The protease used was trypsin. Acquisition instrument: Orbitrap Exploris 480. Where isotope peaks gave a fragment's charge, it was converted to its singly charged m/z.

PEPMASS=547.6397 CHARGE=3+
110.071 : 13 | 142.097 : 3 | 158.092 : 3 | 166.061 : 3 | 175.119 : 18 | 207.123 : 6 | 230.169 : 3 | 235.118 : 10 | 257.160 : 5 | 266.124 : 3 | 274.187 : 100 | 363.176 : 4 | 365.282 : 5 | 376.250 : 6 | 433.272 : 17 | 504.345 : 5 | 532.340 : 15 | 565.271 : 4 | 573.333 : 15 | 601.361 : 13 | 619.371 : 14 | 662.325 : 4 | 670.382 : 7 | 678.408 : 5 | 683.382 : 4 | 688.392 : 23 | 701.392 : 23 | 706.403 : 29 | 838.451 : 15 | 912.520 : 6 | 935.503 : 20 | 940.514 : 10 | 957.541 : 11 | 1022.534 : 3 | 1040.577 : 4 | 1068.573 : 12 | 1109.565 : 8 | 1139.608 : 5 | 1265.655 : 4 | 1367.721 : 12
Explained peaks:
- y1, 175.119
- y2, 274.187
- y5, 573.333
- y6, 701.392
- y7, 838.451
- y8, 935.503
- y9, 1022.534
- y10, 1109.565
- y12, 1265.655
- b1, 376.250
- b2, 433.272
- b3, 532.340
- b4, 619.371
- b5, 706.403
- b7, 940.514
- b8, 1068.573
- b9, 1139.608
- b11, 1367.721
- y1-NH3, 158.092
- y2-NH3, 257.160
- y6-H2O, 683.382
- b4-H2O, 601.361
- b5-H2O, 688.392
- a3, 504.345
- a5, 678.408
- a7, 912.520
- a8, 1040.577
- int PH-CO, 207.123
- int PH, 235.118
- int HQ, 266.124
- int PHQ, 363.176
- int PHQALD, 662.325
- Imm-H, 110.071
Peptide: [TMTpro]-AGVSSPHQALDVR (prob. 99%)
Formula: C64[13C]7H118N20[15N]2O22
Theoretical neutral mass: 1639.8967 Da
Precursor neutral mass: 1639.897 Da
Residues the ladder does not order: L10-D11